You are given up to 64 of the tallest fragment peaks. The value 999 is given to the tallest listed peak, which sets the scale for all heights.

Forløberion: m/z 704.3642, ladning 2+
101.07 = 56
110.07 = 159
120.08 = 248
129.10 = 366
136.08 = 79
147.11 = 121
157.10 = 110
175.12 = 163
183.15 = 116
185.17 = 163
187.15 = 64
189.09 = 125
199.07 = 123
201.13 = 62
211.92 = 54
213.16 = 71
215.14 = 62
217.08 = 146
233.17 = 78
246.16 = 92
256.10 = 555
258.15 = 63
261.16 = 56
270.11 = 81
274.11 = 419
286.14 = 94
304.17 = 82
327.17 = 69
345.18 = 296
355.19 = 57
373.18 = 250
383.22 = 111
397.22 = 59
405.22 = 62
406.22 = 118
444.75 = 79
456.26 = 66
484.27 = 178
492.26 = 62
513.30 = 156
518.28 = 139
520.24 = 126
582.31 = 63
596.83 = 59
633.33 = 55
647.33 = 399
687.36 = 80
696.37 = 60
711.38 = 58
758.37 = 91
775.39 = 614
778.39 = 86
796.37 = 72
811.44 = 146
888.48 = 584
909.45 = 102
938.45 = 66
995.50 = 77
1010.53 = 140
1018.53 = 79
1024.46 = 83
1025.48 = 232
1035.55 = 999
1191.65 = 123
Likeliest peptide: DTGVFLQYTHAR - high
Mods: none; Chemical formula: C63H94N18O19; Precursor error: +13.9 ppm; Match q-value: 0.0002; Protein match: Probable arginine--tRNA ligase, mitochondrial (RARS2, Q5T160); Cleavage: one end was not made by the enzyme; Order not fixed by the main ion series: D1-T2
Marked peaks: 175.12 (y1), 246.16 (y2), 383.22 (y3), 484.27 (y4), 647.33 (y5), 775.39 (y6), 888.48 (y7), 444.75 (y7 2+), 1035.55 (y8), 518.28 (y8 2+), 1191.65 (y10), 217.08 (b2), 274.11 (b3), 373.18 (b4), 520.24 (b5), 633.33 (b6), 758.37 (y6-NH3), 1018.53 (y8-NH3), 199.07 (b2-H2O), 256.10 (b3-H2O), 189.09 (a2), 345.18 (a4), 129.10 (internal GV-CO), 157.10 (internal GV), 233.17 (internal FL-CO), 258.15 (internal TGV), 261.16 (internal FL), 304.17 (internal GVF), 101.07 (Imm-Q), 110.07 (Imm-H), 120.08 (Imm-F), 136.08 (Imm-Y)

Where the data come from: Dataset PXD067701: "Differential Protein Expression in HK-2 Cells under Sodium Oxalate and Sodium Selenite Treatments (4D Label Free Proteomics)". This sample is of Homo sapiens origin. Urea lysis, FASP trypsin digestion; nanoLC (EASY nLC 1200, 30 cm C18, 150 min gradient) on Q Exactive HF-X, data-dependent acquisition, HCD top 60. Sample conditions: strain: HK-2; material: cells. For digestion, trypsin was used. Fragmented using HCD.